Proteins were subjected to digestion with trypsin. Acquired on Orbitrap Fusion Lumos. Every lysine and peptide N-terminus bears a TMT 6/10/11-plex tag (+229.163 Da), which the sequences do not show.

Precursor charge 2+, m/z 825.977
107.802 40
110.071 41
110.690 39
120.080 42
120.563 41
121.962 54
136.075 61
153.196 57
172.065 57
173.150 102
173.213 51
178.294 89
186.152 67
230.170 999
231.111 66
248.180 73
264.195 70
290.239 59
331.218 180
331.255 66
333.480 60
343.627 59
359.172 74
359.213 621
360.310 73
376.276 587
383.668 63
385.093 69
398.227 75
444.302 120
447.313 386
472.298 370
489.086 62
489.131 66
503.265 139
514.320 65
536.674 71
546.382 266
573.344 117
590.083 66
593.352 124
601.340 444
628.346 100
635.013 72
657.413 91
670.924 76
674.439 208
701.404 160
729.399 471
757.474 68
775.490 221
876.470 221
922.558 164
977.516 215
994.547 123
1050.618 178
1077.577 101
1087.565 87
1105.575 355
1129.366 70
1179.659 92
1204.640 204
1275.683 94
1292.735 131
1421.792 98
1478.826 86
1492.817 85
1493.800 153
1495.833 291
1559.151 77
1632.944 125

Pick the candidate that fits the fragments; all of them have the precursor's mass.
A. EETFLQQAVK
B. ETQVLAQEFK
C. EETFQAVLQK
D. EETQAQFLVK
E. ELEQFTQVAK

(E)

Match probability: 0.99
Fragment matches: immonium F at 120.080; whole tag at 230.170; a1 at 331.218; b1 at 359.213; y1 at 376.276; a2 at 444.302; y2 at 447.313; b2 at 472.298; y3 at 546.382; a3 at 573.344; b3 at 601.340; y4-NH3 at 657.413; y4 at 674.439; a4 at 701.404; b4 at 729.399; y5-H2O at 757.474; y5 at 775.490; b5 at 876.470; y6 at 922.558; b6 at 977.516; y7 at 1050.618; a7 at 1077.577; b7-H2O at 1087.565; b7 at 1105.575; y8 at 1179.659; b8 at 1204.640; b9 at 1275.683; y9 at 1292.735